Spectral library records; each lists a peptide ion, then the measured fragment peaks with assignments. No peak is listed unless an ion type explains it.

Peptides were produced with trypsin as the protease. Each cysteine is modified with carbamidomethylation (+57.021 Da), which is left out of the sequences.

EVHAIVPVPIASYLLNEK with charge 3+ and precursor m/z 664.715
84.078	18	imm K-NH3
86.094	54	imm L/I
147.110	15	y1
201.119	15	a2
258.141	18	y2-H2O
272.164	20	int(IAS)
277.157	13	int(YL)
322.193	15	int(HAI)
348.170	49	b3-H2O
366.174	43	b3
373.162	15	y3-NH3
390.195	31	y3
419.211	31	b4-H2O
437.217	100	b4
503.283	26	y4
532.307	15	b5-H2O
550.302	73	b5
616.386	10	y5
631.354	10	b6-H2O
649.365	55	b6
672.378	8	y12^2
779.455	8	y6
845.510	33	b8
866.487	26	y7
937.504	23	y8
1050.589	18	y9
1147.665	10	y10
Reliability: 99%

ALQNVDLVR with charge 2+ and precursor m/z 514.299
84.042	24	imm Q-NH3
157.132	71	a2
175.117	62	y1
257.154	24	y2-NH3
274.181	24	y2
387.273	90	y3
484.281	25	y4-H2O
502.298	71	y4
601.361	47	y5
698.367	14	y6-NH3
715.420	100	y6
825.469	9	y7-H2O
826.466	43	y7-NH3
843.491	59	y7
Reliability: 99%

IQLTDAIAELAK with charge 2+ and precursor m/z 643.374
84.042	7	imm E-H2O
84.079	10	imm K-NH3
86.093	100	a1
129.100	7	y1-H2O
214.151	9	a2
218.148	22	y2
225.117	22	b2-NH3
242.144	50	b2
288.118	25	int(TDA)
312.155	15	int(LTD-H2O)
314.168	16	int(IAE)
330.169	15	int(LTD)
331.236	18	y3
371.187	10	int(DAIA)
385.206	16	int(AIAE)
401.204	22	int(LTDA)
442.264	9	y4-H2O
460.275	7	y4
514.279	7	y5-NH3
531.315	38	y5
830.487	6	y8
931.497	10	y9
1044.633	33	y10
Reliability: 99%

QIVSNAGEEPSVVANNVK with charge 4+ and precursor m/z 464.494
84.047	75	imm E-H2O
87.058	50	imm N
102.056	37	imm E
147.117	37	y1
214.155	100	a2
225.120	21	b2-NH3
242.151	33	b2
246.188	25	y2
300.132	51	int(ANN)
323.209	25	b3-H2O
324.192	35	b3-NH3
341.215	21	b3
360.223	27	y3
399.205	33	int(VANN)
457.237	42	y4-NH3
474.263	29	y4
524.283	43	b5-H2O
528.278	21	y5-NH3
542.294	21	b5
545.307	98	y5
596.317	12	b6-NH3
644.377	42	y6
652.340	25	b7-H2O
726.428	8	y7-NH3
782.371	13	b8-NH3
830.476	32	y8
Reliability: 99%